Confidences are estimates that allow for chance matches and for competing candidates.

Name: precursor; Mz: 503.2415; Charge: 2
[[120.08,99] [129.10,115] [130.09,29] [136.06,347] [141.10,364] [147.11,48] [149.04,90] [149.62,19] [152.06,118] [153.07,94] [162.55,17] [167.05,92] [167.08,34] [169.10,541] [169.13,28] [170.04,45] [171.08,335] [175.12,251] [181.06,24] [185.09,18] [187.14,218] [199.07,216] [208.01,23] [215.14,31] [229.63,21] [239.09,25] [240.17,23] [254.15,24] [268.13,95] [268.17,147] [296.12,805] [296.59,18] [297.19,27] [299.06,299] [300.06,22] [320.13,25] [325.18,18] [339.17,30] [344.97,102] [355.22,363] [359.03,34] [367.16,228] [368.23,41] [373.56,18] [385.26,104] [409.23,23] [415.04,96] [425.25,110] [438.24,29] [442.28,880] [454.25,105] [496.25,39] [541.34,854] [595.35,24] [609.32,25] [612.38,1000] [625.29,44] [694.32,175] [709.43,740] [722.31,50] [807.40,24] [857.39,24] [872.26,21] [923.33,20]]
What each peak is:
ion	m/z
int(PA-CO)	141.10
int(PA)	169.10
y(1)	175.12
b(2)-H3PO4	199.07
int(PAV)	268.17
b(3)-H3PO4	296.12
int(PAVG)	325.18
y(7)^2	355.22
b(4)-H3PO4	367.16
y(3)-NH3	368.23
y(3)	385.26
y(4)-NH3	425.25
y(4)	442.28
precursor-H3PO4^2	454.25
y(5)	541.34
y(6)-NH3	595.35
y(6)	612.38
y(7)	709.43
Ranking: {"S[Phospho]EPAVGPLR": 0.99}
Mods: phosphorylation on S1 | Matched intensity: 68% | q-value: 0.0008 | Species: Mus musculus

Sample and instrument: The sample analysed here came from Mus musculus. The study tests whether the Src inhibitor peptide TAT-Cx43266-283 acts against lung cancer brain metastasis, using cancer stem cells from the murine LLC lung cancer line in vitro and as intracranial implants in immunocompetent mice. Phosphoproteomics of cells or brain tumour tissue was used to find signalling pathways changed by the peptide. Peptides were generated by digestion with trypsin. Measured on Q Exactive.